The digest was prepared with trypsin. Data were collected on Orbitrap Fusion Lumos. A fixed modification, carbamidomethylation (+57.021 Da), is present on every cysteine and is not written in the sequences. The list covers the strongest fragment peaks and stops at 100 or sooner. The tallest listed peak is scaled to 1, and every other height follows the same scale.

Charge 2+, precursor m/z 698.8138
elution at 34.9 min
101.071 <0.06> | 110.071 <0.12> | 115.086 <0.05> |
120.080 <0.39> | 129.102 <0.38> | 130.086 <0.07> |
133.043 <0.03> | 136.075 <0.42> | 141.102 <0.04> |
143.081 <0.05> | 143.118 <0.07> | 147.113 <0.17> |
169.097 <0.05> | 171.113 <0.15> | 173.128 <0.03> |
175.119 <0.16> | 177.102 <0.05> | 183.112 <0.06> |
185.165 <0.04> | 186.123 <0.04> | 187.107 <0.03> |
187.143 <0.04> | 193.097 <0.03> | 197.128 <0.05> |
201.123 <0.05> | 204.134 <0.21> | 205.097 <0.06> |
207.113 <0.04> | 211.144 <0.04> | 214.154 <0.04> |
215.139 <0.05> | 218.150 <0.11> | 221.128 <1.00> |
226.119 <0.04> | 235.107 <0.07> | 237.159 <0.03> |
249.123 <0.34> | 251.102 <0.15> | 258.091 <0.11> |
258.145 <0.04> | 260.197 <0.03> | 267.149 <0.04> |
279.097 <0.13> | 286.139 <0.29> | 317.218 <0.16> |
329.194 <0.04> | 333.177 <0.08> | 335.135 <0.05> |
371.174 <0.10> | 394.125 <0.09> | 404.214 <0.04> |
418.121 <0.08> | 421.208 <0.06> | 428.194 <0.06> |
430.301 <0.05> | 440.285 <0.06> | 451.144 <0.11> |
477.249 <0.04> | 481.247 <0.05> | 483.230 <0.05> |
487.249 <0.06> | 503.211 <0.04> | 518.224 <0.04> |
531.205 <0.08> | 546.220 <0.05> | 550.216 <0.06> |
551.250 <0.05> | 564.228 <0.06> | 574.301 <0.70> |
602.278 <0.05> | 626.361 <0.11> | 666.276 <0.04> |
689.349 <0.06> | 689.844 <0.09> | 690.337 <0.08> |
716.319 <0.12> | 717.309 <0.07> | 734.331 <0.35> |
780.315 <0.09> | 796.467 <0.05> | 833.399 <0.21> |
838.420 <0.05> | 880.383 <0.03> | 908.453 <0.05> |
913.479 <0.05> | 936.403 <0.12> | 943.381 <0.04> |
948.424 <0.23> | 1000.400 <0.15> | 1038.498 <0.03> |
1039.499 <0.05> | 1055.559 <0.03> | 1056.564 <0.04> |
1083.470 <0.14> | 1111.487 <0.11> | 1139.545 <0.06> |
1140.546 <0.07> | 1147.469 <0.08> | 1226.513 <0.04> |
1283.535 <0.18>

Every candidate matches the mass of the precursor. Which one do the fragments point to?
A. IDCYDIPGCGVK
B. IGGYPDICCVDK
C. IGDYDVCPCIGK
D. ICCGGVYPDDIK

The peptide is IGDYDVCPCIGK (C). Matched b and y fragment ions: 3 for A, 4 for B, 14 for C and 3 for D.

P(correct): 99%
Labelled peaks: 574.301 y5; 136.075 imm Y; 129.102 y1-H2O; 734.331 y6; 286.139 b3; 948.424 y8; 833.399 y7; 204.134 y2; 1283.535 y11; 147.113 y1; 317.218 y3; 171.113 b2; 451.144 GDYD internal; 1111.487 y9; 371.174 PCI internal; 394.125 DYD internal; 418.121 CPC internal; 531.205 CPCI internal; 130.086 y1-NH3; 717.309 y6-NH3; 143.118 a2; 428.194 PCIG internal; 564.228 b5; 546.220 b5-H2O; 477.249 y4; 186.123 y2-H2O; 1226.513 y10; 258.145 a3; 187.107 y2-NH3; 133.043 imm C(cam)